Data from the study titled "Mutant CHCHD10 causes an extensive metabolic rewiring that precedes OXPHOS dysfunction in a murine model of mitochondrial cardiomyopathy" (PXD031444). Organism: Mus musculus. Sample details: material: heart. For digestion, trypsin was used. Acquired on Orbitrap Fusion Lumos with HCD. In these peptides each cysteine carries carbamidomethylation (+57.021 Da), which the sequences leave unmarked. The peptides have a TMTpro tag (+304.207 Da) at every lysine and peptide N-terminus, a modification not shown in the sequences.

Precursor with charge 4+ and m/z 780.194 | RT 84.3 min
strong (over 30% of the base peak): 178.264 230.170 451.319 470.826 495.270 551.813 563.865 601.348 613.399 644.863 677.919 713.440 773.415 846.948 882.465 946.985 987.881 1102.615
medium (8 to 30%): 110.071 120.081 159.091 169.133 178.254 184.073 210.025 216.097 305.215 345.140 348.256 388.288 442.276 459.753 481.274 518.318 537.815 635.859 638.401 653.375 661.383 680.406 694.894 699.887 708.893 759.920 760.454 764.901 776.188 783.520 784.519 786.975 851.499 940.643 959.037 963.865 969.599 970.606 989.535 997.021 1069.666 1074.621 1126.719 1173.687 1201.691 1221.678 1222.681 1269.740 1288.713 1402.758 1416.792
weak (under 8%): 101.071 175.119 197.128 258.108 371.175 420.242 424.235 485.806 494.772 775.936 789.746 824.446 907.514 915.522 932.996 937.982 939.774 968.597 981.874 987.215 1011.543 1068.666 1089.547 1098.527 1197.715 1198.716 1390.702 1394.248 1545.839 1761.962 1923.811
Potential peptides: {"RQEEAALVSQEFAEVWGKK": "almost certain"}
Modifications: only the fixed ones | Calculated monoisotopic mass: 3116.7440 Da | Species: Mus musculus | Observed mass: 3116.747 Da | Stretches of unproven order: R1-E4, G17-K18
Interpreted peaks:
y1	451.32
y3	940.64
y3²⁺	470.83
y4	1126.72
y4²⁺	563.87
y5²⁺	613.40
y6²⁺	677.92
y7²⁺	713.44
y8²⁺	786.98
y9²⁺	851.50
y10²⁺	915.52
y11²⁺	959.04
b4²⁺	424.24
b5²⁺	459.75
b6	989.54
b6²⁺	495.27
b7	1102.62
b7²⁺	551.81
b8	1201.69
b8²⁺	601.35
b9	1288.71
b9²⁺	644.86
b10	1416.79
b10²⁺	708.89
b11²⁺	773.42
b12²⁺	846.95
b13²⁺	882.47
b14²⁺	946.99
b9-H2O²⁺	635.86
b10-H2O²⁺	699.89
b11-NH3²⁺	764.90
b14-H2O²⁺	937.98
a7	1074.62
a8	1173.69
p-NH3⁴⁺	775.94
internal-SQ	216.10
internal-QE	258.11
internal-SQE	345.14
Imm-Q	101.07
Imm-F	120.08
Imm-W	159.09
intact tag	305.22
p-NH3⁴⁺+i	776.19